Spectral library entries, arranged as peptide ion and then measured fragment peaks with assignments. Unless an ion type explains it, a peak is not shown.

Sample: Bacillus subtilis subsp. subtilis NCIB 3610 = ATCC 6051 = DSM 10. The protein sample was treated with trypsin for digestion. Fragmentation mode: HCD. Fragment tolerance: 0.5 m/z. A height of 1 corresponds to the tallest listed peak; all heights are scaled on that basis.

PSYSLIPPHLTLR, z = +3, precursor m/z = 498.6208
```
[320.2] 0.264 (y5^2 or a3)
[368.8] 0.213 (y6^2)
[417.4] 1.000 (y7^2)
[435.1] 0.087 (b4)
[473.8] 0.039 (y8^2)
[530.3] 0.097 (y9^2)
[548.2] 0.095 (b5)
[639.3] 0.108 (y5)
[655.3] 0.070 (y11^2)
[661.2] 0.077 (b6)
[736.4] 0.259 (y6)
[737.4] 0.081 (y6 13C)
[833.4] 0.630 (y7)
[834.5] 0.264 (y7 13C)
```
Est. probability: 0.99

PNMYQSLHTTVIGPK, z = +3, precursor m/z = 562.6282
```
[212.1] 0.171 (b2)
[244.2] 0.097 (y2)
[283.2] 0.069 (y3-H2O)
[284.1] 0.080 (y3-NH3)
[301.2] 0.141 (y3)
[414.3] 0.085 (y4)
[426.6] 0.167 (y8^2)
[527.3] 0.540 (y10^2)
[537.2] 0.252 (b9^2)
[672.4] 0.111 (y12^2)
[715.3] 0.121 (y7)
[722.3] 1.000 (b13^2)
[738.1] 0.152 (y13^2)
[794.7] 0.422 (y14^2)
[1052.6] 0.077 (y10)
```
Est. probability: 0.99

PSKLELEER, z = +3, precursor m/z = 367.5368
```
[273.7] 0.060 (y4^2)
[304.2] 0.919 (y2)
[313.2] 0.139 (b3)
[334.9] 0.056 (b6^2)
[361.6] 0.205 (prec-H2O^3)
[408.2] 0.120 (b4-H2O)
[415.1] 0.206 (y3-H2O)
[426.2] 0.094 (b4)
[433.2] 1.000 (y3)
[434.2] 0.164 (y3 13C)
[493.2] 0.079 (y8-H2O^2)
[502.5] 0.420 (y8^2)
[529.2] 0.064 (y4-NH3)
[537.3] 0.058 (b5-H2O)
[546.2] 0.756 (y4)
[547.2] 0.172 (y4 13C)
[675.3] 0.620 (y5)
[676.3] 0.143 (y5 13C)
[788.3] 0.949 (y6)
[789.4] 0.387 (y6 13C)
```
Est. probability: 0.99

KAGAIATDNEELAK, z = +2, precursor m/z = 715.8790
```
[201.1] 0.144 (y2-NH3)
[218.2] 0.550 (y2)
[229.1] 0.141 (a3)
[311.1] 0.155 (b4-NH3)
[313.1] 0.201 (y3-H2O)
[328.1] 0.299 (b4)
[413.2] 0.474 (a5)
[441.2] 0.307 (b5)
[460.2] 0.398 (y4)
[484.2] 0.155 (a6)
[512.2] 0.203 (b6)
[703.2] 0.198 (y6)
[707.0] 0.211 (prec-H2O^2)
[728.3] 0.160 (b8)
[818.2] 0.239 (y7)
[919.3] 0.393 (y8)
[920.3] 0.162 (y8 13C)
[971.3] 0.204 (b10)
[990.6] 1.000 (y9)
[1100.4] 0.362 (b11)
[1101.3] 0.251 (b11 13C)
[1103.4] 0.309 (y10)
[1104.5] 0.154 (y10 13C)
```
Est. probability: 0.99

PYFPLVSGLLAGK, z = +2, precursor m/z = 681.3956
```
[204.1] 0.070 (y2)
[233.2] 0.838 (a2)
[258.2] 0.031 (y3-NH3)
[261.1] 1.000 (b2)
[275.2] 0.081 (y3)
[371.2] 0.030 (y4-NH3)
[380.2] 0.017 (a3)
[388.2] 0.070 (y4)
[408.1] 0.224 (b3)
[409.1] 0.039 (b3 13C)
[429.2] 0.021 (y9^2)
[477.9] 0.163 (y10^2)
[501.4] 0.028 (y5)
[505.2] 0.028 (b4)
[551.5] 0.159 (y11^2)
[558.3] 0.063 (y6)
[559.2] 0.017 (y6 13C)
[618.3] 0.026 (b5)
[645.4] 0.194 (y7)
[646.4] 0.037 (y7 13C)
[717.3] 0.019 (b6)
[744.3] 0.153 (y8)
[745.3] 0.042 (y8 13C)
[857.5] 0.094 (y9)
[858.6] 0.027 (y9 13C)
[936.5] 0.020 (y10-H2O)
[954.6] 0.683 (y10)
[955.6] 0.252 (y10 13C)
[1101.6] 0.226 (y11)
[1102.8] 0.088 (y11 13C)
```
Est. probability: 0.99